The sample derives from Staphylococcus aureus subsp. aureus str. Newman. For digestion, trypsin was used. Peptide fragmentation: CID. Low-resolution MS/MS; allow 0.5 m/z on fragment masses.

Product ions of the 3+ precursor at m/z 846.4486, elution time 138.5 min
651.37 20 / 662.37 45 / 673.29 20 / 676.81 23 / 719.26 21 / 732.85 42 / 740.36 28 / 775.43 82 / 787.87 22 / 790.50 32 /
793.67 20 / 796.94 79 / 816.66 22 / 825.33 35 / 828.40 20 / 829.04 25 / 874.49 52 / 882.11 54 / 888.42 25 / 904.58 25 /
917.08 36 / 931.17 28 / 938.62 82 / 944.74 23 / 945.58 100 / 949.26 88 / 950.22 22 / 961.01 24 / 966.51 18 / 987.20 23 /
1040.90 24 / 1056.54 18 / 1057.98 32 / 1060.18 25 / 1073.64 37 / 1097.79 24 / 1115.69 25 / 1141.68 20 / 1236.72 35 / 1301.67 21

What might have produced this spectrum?
GHLLQQLPDIWYQGIIDQYTK(+8)
How sure: almost certain
Also possible: none close

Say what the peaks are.
662.37 = y5, 775.43 = y6, 888.42 = y7, 945.58 = y8, 1073.64 = y9, 1236.72 = y10, 874.49 = y14++, 931.17 = y15++, 790.50 = b7, 1301.67 = b11, 651.37 = b11++, 732.85 = b12++, 796.94 = b13++, 825.33 = b14++, 882.11 = b15++, 938.62 = b16++, 1060.18 = b18++, 1141.68 = b19++, 816.66 = b14-H2O++, 987.20 = b17-H2O++, 1115.69 = b10 or y18++

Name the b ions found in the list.
b7, b11, b12, b13, b14, b15, b16, b18 and b19.

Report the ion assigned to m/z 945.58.
You are looking at y8 at m/z 945.58, which corresponds to the last 8 residues (GIIDQYTK), charge 1+.